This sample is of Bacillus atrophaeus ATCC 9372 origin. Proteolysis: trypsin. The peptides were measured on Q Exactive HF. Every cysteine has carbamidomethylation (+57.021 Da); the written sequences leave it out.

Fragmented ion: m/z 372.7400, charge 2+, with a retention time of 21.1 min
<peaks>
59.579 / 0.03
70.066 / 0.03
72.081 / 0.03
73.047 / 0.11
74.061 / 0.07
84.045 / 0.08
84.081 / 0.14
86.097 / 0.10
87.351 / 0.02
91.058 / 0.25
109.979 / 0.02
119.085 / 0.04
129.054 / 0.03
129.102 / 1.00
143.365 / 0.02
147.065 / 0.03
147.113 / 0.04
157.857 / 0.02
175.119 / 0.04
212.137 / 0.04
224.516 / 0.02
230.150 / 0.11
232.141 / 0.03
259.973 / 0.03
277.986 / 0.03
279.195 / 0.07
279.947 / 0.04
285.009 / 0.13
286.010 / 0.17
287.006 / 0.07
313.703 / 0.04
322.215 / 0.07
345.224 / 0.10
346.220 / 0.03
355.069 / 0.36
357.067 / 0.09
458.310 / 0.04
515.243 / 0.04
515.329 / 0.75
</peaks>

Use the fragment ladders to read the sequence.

A precursor at m/z 372.7400 with charge 2+ means a neutral mass of 743.465 Da.

y series, C-terminal end first, starting from the mass of water plus a proton (19.018):
y1 175.119: +156.101 = R
y2 232.141: +57.022 = G
y3 345.224: +113.083 = L/I
y4 458.310: +113.086 = L/I
y5 515.329: +57.019 = G
What is left from the last y ion to MH+: 229.14 = possibly K + T

Partial sequence: [229.14]GLLGR. I and L are not distinguished.

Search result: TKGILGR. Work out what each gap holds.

The gap of 229.14 is TK, calculated 229.143.
Whole peptide: calculated 743.465 Da, measured 743.465.

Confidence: confident, 99%
Fragment matches: {"a1": 74.06, "imm. K-NH3": 84.08, "imm. L/I": 86.10, "y1": 175.12, "b2-H2O": 212.14, "b2": 230.15, "y2": 232.14, "y6-NH3 2+": 313.70, "y6 2+": 322.22, "y3": 345.22, "y4": 458.31, "y5": 515.33}